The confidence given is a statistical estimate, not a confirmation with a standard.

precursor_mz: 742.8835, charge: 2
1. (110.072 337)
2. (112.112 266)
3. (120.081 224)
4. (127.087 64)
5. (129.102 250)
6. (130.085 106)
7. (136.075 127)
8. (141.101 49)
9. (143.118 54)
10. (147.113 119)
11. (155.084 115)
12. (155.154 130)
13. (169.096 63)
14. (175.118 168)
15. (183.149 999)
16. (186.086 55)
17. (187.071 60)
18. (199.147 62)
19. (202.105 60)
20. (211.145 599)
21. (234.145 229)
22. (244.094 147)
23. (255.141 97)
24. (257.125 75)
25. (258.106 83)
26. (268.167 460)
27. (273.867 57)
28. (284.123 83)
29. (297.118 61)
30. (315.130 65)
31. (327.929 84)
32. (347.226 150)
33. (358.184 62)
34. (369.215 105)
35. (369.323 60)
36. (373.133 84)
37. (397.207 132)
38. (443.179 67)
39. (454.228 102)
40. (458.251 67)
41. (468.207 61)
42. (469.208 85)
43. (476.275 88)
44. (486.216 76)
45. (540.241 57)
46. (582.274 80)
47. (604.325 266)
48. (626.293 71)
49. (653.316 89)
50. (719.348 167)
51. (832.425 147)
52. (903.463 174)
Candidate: [+26.0157]-LAGEGQAIDGAELSK
Est. probability: 90%
Modified residues: an acetaldehyde adduct on the N-terminus
Calculated monoisotopic mass: 1483.7518 Da
Explained intensity: 67%
Bonds covered: 12 of 14
Protein: WD repeat-containing protein 37 (Wdr37, Q8CBE3)
Precursor neutral mass: 1483.752 Da
Stretches of unproven order: L1-A2, G10-A11
What each peak is: 112.112 = a1, 129.102 = y1-H2O, 130.085 = y1-NH3, 147.113 = y1, 183.149 = a2, 186.086 = internal GQ, 187.071 = internal GE, 211.145 = b2, 234.145 = y2, 244.094 = internal GEG, 257.125 = internal GQA, 258.106 = internal AGE, 268.167 = b3, 297.118 = internal EGQ-H2O, 315.130 = internal EGQ, 347.226 = y3, 369.215 = a4, 373.133 = internal DGAE, 397.207 = b4, 454.228 = b5, 476.275 = y4, 604.325 = y6, 653.316 = b7, 719.348 = y7, 832.425 = y8, 903.463 = y9

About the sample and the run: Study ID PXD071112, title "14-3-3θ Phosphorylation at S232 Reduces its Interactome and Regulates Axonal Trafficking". This sample is of Mus musculus origin. Recorded for this sample: material: cerebral cortex; genotype: 14-3-3θ S232A knock-in; sex: male; time: 3 months of age; extract: anti-14-3-3θ immunoprecipitation. The digesting enzyme was trypsin. The measurements used LTQ Orbitrap Velos as the mass spectrometer and HCD for fragmentation.